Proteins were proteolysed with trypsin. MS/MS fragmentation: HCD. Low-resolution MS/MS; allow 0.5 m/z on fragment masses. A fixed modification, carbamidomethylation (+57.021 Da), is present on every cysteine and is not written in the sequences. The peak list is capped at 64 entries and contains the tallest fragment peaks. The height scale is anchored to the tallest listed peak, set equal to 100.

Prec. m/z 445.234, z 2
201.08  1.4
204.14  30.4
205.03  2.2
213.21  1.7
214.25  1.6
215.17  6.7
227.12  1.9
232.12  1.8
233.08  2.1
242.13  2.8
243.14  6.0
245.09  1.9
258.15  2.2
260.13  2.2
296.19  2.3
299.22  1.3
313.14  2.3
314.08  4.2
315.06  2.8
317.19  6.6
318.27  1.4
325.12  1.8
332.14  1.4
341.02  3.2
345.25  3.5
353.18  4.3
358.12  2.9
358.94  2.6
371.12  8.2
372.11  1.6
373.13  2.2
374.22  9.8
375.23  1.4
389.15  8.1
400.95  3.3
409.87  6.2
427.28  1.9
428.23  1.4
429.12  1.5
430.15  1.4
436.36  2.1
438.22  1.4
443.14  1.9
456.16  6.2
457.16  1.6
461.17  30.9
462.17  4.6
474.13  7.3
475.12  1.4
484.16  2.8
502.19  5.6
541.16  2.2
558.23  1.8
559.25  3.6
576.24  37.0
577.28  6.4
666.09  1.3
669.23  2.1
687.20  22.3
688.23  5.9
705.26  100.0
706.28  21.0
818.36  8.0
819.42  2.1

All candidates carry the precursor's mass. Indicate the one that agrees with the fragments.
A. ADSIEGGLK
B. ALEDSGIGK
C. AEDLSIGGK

B, ALEDSGIGK. How many b and y ions match? 5 for A, 11 for B and 8 for C.

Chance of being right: 99%
Interpreted peaks: {"204.14": "y2", "296.19": "b3-H2O", "314.08": "b3", "317.19": "y3", "353.18": "y7(2+)", "374.22": "y4", "375.23": "y4 13C", "461.17": "y5", "462.17": "y5 13C", "559.25": "y6-NH3", "576.24": "y6", "577.28": "y6 13C", "687.20": "y7-H2O", "705.26": "y7", "706.28": "y7 13C", "818.36": "y8", "819.42": "y8 13C"}